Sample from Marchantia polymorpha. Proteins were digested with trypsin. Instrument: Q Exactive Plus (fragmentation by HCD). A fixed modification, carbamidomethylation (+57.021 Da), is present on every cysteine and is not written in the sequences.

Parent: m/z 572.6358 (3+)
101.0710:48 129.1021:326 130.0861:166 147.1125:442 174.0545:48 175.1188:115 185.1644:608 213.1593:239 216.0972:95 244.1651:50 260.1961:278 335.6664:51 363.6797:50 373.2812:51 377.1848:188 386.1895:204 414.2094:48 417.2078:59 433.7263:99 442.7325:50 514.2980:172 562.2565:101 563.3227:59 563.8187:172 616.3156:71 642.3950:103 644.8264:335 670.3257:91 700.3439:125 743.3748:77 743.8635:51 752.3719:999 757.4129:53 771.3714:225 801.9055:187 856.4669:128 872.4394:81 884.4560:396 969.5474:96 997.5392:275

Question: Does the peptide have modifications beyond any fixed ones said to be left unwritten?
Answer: No, none to report.

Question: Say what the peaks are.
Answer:
| m/z | ion |
|---|---|
| 175.1188 | y1 +R |
| 514.2980 | y4 +PLE |
| 642.3950 | y5 +K |
| 757.4129 | y6 +D |
| 872.4394 | y7 +D |
| 616.3156 | y11 2+ |
| 644.8264 | y12 2+ +G |
| 752.3719 | y14 2+ +SQ |
| 801.9055 | y15 2+ +V |
| 213.1593 | b2 +IV |
| 700.3439 | y13-NH3 2+ |
| 743.8635 | y14-NH3 2+ |
| 185.1644 | a2 |
| 216.0972 | int. SQ |
| 101.0710 | immonium Q |

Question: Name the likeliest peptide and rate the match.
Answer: IVSQGSGSKDDKPLER
Chance of being right: 99%
Likely co-fragmented peptide: RQEQQTLLK (2+), giving y1 147.1125, y2 260.1961, y3 373.2812, b3 414.2094, b5 670.3257, b6 771.3714, b7 884.4560, b8 997.5392